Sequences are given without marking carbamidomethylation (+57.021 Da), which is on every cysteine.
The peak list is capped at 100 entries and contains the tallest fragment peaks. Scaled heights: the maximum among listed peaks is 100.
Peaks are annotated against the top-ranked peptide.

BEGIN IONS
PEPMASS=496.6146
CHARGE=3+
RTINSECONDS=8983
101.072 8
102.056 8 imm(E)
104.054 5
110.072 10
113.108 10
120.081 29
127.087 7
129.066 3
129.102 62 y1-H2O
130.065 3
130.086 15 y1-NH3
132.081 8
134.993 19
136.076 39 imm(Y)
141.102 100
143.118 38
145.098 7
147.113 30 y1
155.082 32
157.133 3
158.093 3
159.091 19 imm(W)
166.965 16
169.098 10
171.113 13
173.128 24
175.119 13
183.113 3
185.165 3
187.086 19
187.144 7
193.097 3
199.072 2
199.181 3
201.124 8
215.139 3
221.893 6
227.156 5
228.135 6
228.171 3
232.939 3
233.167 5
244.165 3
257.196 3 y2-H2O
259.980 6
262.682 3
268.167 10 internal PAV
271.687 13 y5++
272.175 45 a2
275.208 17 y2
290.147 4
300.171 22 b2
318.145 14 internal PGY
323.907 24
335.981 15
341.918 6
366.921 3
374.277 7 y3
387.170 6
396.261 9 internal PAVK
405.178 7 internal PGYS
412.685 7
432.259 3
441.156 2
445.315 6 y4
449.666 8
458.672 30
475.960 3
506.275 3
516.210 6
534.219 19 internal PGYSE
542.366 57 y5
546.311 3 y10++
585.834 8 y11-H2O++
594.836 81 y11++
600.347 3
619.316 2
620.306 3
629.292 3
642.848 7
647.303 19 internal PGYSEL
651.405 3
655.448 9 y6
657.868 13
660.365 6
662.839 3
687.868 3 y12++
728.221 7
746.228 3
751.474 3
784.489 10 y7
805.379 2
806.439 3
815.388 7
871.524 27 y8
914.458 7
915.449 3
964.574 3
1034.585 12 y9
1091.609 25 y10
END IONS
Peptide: IWPGYSELPAVKK (99%)
Calculated mass: 1486.8184 Da
Error: +2.4 ppm
Cleavages seen: 12 of 12
Source protein: Cyclin-dependent kinase 11B (CDK11B, P21127)
Species: Homo sapiens
Measured neutral mass: 1486.822 Da
Stretches of unproven order: none

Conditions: Species of origin: Homo sapiens. Sample details: strain: HCC1143; material: cells; extract: HLA class I bound peptides (immunoprecipitation); method: Q Exactive. The method of fragmentation was HCD.